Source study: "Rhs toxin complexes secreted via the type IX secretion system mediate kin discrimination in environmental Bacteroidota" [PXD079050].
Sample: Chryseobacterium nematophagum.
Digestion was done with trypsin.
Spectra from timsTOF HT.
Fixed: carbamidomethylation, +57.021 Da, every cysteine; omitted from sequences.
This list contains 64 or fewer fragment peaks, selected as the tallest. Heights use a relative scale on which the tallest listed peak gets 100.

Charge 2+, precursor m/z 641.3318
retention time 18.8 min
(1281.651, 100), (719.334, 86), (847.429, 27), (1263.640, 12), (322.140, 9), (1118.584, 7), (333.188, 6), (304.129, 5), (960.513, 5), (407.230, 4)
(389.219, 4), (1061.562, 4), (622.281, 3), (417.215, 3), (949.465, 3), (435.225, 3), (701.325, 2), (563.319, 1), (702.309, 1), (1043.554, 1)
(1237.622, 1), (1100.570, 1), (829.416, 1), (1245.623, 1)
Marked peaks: 333.188 [y3], 622.281 [y6], 719.334 [y7], 847.429 [y8], 960.513 [y9], 1061.562 [y10], 1118.584 [y11], 322.140 [b3], 435.225 [b4], 563.319 [b5], 949.465 [b9], 701.325 [y7-H2O], 702.309 [y7-NH3], 829.416 [y8-H2O], 1043.554 [y10-H2O], 1100.570 [y11-H2O], 304.129 [b3-H2O], 417.215 [b4-H2O], 407.230 [a4], 1281.651 [p]
Proposed sequence: YGTIKPSSDGTR
Conf.: very strong
Molecular formula: C54H88N16O20
Precursor mass error: +10.1 ppm
Share of listed intensity explained: 94%
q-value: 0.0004
Specificity: one end was not made by the enzyme
Order not fixed by the main ion series: S7-D9, G10-R12